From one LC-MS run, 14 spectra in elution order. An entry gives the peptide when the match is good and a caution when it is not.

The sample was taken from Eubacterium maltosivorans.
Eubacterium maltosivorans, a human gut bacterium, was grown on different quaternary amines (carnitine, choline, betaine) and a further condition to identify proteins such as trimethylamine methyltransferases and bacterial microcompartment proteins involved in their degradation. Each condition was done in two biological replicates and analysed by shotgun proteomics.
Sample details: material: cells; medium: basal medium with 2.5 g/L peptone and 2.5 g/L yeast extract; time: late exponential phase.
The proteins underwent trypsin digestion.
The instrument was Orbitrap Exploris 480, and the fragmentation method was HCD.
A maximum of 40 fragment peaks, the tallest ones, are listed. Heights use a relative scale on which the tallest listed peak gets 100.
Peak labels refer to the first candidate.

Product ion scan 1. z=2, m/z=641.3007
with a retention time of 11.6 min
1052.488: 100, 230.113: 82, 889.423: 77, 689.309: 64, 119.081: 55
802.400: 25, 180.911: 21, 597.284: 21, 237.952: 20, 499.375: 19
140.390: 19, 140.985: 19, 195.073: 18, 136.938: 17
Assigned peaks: y6 (689.309); y7 (802.400); y8 (889.423); y9 (1052.488); b2 (230.113)
Leading candidate: TQYSLT(-h2o)DDQTK, very weak; alternatively TQYSLTDDQT(-h2o)K, very weak; alternatively TQYSLTD(-h2o)DQTK, very weak; alternatively TQYSLTDD(-h2o)QTK, very weak
Localization is not certain.
Neutral mass: 1280.587 Da

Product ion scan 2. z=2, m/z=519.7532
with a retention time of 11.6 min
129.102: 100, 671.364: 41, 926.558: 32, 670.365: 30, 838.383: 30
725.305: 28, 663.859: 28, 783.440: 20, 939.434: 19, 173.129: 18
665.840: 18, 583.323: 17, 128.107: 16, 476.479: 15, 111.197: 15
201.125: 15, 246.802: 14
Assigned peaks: y6 (725.305); y7 (838.383); y8 (939.434); b2 (201.125); y1-H2O (129.102); a2 (173.129)
Leading candidate: VTLAC(pam)TECK, very weak
Neutral mass: 1037.492 Da

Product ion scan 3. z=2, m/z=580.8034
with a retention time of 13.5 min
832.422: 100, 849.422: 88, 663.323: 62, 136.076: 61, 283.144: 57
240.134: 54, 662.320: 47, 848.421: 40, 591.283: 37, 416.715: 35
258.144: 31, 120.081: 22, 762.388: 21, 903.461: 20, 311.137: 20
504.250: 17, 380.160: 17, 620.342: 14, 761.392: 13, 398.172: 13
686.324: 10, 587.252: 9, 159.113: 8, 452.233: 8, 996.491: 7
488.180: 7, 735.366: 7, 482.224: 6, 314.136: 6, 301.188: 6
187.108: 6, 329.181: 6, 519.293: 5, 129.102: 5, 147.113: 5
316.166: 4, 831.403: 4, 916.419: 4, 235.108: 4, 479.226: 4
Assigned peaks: y1 (147.113); y4 (519.293); y5 (620.342); y6 (735.366); y7 (832.422); y7^2 (416.715); y8 (903.461); y8^2 (452.233); b3 (258.144); b4 (329.181); y1-H2O (129.102); b3-H2O (240.134); a4 (301.188); int(PDT) (314.136); int(PDTC(pam)) (488.180); int(PDTC(pam)V) (587.252)
Leading candidate: GSLAPDTC(pam)VVK, moderate
Neutral mass: 1159.592 Da

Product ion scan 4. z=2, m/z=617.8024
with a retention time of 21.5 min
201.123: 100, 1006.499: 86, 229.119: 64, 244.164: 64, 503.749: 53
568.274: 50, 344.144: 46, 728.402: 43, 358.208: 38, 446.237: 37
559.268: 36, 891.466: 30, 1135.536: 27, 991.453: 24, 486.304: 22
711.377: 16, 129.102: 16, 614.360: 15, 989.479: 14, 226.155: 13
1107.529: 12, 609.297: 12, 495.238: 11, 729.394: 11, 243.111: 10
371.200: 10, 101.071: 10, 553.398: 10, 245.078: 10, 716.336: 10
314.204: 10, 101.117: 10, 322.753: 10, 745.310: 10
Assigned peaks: y2 (244.164); y3 (358.208); y4 (486.304); y5 (614.360); y6 (728.402); y7 (891.466); y7^2 (446.237); y8 (1006.499); y8^2 (503.749); y9 (1135.536); y9^2 (568.274); b2 (229.119); b3 (344.144); b8 (991.453); y1-H2O (129.102); y2-H2O (226.155); y6-NH3 (711.377); y8-NH3 (989.479); y8-NH3^2 (495.238); y9-H2O^2 (559.268); a2 (201.123); prec-NH3^2 (609.297); int(NQ) (243.111); int(ED) (245.078); int(NQK) (371.200); imm. Q (101.071)
Leading candidate: VEDYNQKNPK, strong
Precursor error: -7.1 ppm
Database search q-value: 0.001
Organism: Eubacterium maltosivorans
Neutral mass: 1233.590 Da

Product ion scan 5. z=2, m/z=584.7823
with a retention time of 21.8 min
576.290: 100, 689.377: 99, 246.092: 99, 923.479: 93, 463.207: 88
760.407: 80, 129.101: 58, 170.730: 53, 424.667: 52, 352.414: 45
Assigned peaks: y4 (463.207); y5 (576.290); y6 (689.377); y7 (760.407); y8 (923.479); b2 (246.092)
Leading candidate: MNYALIGC(pam)GR, moderate
Neutral mass: 1167.550 Da

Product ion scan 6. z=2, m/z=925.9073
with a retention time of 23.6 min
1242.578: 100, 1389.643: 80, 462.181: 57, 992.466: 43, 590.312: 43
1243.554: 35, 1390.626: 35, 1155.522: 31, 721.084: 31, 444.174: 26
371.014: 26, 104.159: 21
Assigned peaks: y5 (590.312); y8 (992.466); y9 (1155.522); y10 (1242.578); y11 (1389.643); b5 (462.181); b5-H2O (444.174)
Leading candidate: SSDTAFSYC(pam)EVNESIK, weak
Neutral mass: 1849.800 Da

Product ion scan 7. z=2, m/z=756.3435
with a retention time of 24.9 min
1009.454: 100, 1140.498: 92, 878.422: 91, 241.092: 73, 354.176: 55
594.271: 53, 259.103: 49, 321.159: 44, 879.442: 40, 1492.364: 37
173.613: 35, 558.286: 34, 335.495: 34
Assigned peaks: y2 (321.159); y5 (594.271); y8 (878.422); y9 (1009.454); y10 (1140.498); b3 (259.103); b3-H2O (241.092); b4-H2O (354.176)
Leading candidate: NGSLMMGQVAAMC(pam)K, weak
Neutral mass: 1510.672 Da

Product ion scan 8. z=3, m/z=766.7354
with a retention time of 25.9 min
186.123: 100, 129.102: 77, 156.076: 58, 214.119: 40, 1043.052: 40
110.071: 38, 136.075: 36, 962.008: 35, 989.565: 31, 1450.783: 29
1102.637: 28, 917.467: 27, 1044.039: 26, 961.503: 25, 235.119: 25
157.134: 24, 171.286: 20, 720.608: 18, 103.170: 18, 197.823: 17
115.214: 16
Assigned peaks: y9 (989.565); y10 (1102.637); y13 (1450.783); y18^2 (961.503); y19^2 (1043.052); b2 (214.119); y1-H2O (129.102); b17-H2O^2 (917.467); a2 (186.123); imm. Y (136.075); y18^2 iso1 (962.008)
Leading candidate: NVYADSVVNAYIN(deam)GEKIATKK, moderate
Neutral mass: 2297.184 Da

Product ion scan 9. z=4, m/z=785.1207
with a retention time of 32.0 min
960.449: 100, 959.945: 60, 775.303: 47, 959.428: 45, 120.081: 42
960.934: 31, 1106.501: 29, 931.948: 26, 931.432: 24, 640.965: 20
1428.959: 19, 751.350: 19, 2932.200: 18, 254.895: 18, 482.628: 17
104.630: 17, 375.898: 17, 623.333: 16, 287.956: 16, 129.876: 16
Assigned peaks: y16^2 (931.432); y17^2 (959.945); b6 (775.303); b8 (959.428); b9 (1106.501); imm. F (120.081); y17^2 iso1 (960.449)
Leading candidate: RC(pam)EEEGIAFIGPTHTMMEQMGDKIQSK, very weak
Neutral mass: 3136.454 Da

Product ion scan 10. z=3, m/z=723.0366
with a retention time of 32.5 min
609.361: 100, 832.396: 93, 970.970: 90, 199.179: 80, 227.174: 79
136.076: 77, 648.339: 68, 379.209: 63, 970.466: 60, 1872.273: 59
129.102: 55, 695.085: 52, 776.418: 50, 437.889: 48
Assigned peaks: y3 (379.209); y6 (776.418); y14^2 (832.396); y16^2 (970.466); b2 (227.174); a2 (199.179); imm. Y (136.076); y16^2 iso1 (970.970)
Leading candidate: LIYISNDDDNKVFHIGFR at M+1, weak
Neutral mass: 2166.088 Da (M+1 peak)

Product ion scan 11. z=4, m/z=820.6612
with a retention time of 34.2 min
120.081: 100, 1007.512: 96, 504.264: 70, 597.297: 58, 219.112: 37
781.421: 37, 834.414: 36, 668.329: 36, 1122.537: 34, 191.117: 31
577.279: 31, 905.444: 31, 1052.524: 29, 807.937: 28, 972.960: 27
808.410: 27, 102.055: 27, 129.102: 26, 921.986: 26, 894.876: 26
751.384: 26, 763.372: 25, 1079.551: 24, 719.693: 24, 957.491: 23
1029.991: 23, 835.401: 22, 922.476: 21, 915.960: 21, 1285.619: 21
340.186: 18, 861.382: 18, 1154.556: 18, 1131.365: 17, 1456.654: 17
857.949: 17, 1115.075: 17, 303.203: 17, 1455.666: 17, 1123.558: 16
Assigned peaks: y3 (303.203); y7 (763.372); y8 (834.414); y9 (905.444); y10 (1052.524); y11 (1123.558); b14^2 (751.384); b15^2 (807.937); b17^2 (921.986); b18^2 (957.491); b20^3 (719.693); y1-H2O (129.102); imm. E (102.055); imm. F (120.081)
Leading candidate: KALEKAGLTIDDMDLVEANEAFAAQSC(pam)AVGK, very weak
Neutral mass: 3278.616 Da

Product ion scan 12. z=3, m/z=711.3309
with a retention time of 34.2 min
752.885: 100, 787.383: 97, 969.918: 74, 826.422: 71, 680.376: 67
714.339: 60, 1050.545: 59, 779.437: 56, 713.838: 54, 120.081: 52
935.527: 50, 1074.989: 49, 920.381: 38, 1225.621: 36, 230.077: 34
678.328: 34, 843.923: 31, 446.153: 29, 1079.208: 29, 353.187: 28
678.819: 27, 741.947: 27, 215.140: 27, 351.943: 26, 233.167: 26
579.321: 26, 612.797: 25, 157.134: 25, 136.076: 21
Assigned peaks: y4 (579.321); y5 (680.376); y6 (779.437); y8 (935.527); y9 (1050.545); y10^2 (612.797); y11^2 (678.328); y12^2 (713.838); y13^2 (787.383); y14^2 (843.923); b3 (230.077); b5 (446.153); int(TL) (215.140); imm. F (120.081); y12^2 iso1 (714.339)
Leading candidate: GGDDTLFAMC(pam)DGVVTFERK, strong
Precursor error: -0.3 ppm
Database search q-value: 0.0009
Organism: Eubacterium maltosivorans
Neutral mass: 2130.971 Da

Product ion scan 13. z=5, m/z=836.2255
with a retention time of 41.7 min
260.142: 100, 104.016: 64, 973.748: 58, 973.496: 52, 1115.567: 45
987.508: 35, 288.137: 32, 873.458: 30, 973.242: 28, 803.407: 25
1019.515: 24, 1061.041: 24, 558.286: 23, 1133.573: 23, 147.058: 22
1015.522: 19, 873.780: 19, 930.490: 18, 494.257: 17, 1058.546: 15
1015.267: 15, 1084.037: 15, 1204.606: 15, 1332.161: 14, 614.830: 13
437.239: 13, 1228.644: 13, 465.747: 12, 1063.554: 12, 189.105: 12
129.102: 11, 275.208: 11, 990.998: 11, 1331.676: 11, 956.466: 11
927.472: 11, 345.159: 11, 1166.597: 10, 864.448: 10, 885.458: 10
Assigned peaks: y2 (275.208); y8 (873.458); y8^2 (437.239); y9 (930.490); y9^2 (465.747); y10 (987.508); y10^2 (494.257); y11 (1058.546); y12 (1115.567); y12^2 (558.286); y13 (1228.644); y13^2 (614.830); y18^2 (885.458); y20^2 (990.998); y21^2 (1019.515); y22^2 (1084.037); y23^2 (1133.573); b2 (288.137); b3 (345.159); b22^2 (1204.606); b22^3 (803.407); y1-H2O (129.102); a1 (147.058); a2 (260.142)
Leading candidate: C(pam)LGGFEEAIHISQVDKIVEGPNPLMAELGAGGPATDVDKK, weak
Neutral mass: 4176.091 Da

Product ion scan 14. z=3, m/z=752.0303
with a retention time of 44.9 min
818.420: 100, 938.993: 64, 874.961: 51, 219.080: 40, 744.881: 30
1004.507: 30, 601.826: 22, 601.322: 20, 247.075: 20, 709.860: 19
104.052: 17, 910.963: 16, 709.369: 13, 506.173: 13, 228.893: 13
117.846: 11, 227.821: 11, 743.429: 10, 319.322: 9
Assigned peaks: y10^2 (601.322); y12^2 (709.369); y13^2 (744.881); y14^2 (818.420); y15^2 (874.961); y17^2 (938.993); y18^2 (1004.507); b2 (247.075); b5 (506.173); a2 (219.080); imm. M (104.052); y10^2 iso1 (601.826)
Leading candidate: DMMGAIFATDALLGNDRLC(pam)R, very weak
Neutral mass: 2253.069 Da